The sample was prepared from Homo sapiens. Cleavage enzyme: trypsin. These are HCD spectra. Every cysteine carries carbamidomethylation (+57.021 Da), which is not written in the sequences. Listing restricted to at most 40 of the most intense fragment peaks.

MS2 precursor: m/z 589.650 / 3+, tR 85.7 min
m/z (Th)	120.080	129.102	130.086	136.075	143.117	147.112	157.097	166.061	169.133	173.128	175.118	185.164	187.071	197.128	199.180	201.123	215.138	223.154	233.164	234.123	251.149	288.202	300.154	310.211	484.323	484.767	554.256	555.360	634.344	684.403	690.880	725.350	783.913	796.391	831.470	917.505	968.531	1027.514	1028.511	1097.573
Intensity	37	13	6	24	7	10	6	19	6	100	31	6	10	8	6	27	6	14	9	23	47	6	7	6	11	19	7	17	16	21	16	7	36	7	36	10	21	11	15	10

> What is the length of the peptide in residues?
Number of residues: 16.

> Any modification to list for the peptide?
Yes. What should be reported: deamidation on Q11.

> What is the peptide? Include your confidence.
SLGELGLEHFQ[Deamidated]APLVR (99%)

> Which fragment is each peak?
a(2) 173.128, imm(F) 120.080, y(14)(2+) 783.913, y(7) 831.470, y(1) 175.118, b(2) 201.123, y(6) 684.403, y(8) 968.531, y(8)(2+) 484.767, y(5) 555.360, y(12)(2+) 690.880, y(11)(2+) 634.344, y(4) 484.323, y(9) 1097.573, internal GE 187.071, internal LGE 300.154, internal PLV 310.211